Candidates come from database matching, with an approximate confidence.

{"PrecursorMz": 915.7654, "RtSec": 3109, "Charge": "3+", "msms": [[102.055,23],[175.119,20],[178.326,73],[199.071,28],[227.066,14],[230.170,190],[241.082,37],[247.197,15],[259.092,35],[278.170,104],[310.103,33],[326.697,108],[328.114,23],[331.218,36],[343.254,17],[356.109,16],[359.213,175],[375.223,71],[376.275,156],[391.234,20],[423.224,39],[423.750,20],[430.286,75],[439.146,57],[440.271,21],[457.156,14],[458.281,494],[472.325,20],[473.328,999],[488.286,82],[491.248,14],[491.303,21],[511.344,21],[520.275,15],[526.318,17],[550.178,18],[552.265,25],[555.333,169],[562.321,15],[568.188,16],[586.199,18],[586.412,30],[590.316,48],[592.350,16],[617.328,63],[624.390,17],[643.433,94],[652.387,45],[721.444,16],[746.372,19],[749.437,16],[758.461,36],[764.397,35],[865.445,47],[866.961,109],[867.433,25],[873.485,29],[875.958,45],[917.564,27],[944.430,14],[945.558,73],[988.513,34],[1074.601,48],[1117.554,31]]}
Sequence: (tmt)-EVPPPPVEES(ph)EEEDDDGLPK(tmt), 99%
Molecular formula: C110[13C]8H184N23[15N]2O47P
Monoisotopic mass: 2744.2723 Da
Error: +0.7 ppm
Intensity explained: 74%
Taxon: Mus musculus
Neutral mass: 2744.274 Da
Peaks accounted for: 473.328 [y2] | 458.281 [b2] | 230.170 [whole tag] | 359.213 [b1] | 555.333 [b3] | 376.275 [y1] | 643.433 [y4] | 488.286 [PPPPV internal] | 430.286 [a2] | 945.558 [b7] | 617.328 [PPPPVE internal] | 1074.601 [b8] | 652.387 [b4] | 423.224 [PPVE internal] | 241.082 [EE-H2O internal] | 758.461 [y5] | 331.218 [a1] | 259.092 [EE internal] | 988.513 [y7] | 1117.554 [y8] | 586.412 [y3] | 873.485 [y6] | 917.564 [a7] | 552.265 [PPVEE internal] | 102.055 [E immonium] | 440.271 [b2-H2O] | 391.234 [VPPP internal] | 624.390 [a4] | 721.444 [a5] | 749.437 [b5] | 520.275 [PPPVE internal]

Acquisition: This one is from Mus musculus. Recorded for this sample: strain: C57BL/6J; material: quadriceps muscle; extract: TiO2 phosphopeptide enrichment (acetyl-lysine flow-through); sex: male; mixed groups: young, aged, aged + Corylin, pooled reference. Proteins were cut into peptides with trypsin. Tandem mass spectra were obtained on Orbitrap Fusion Lumos.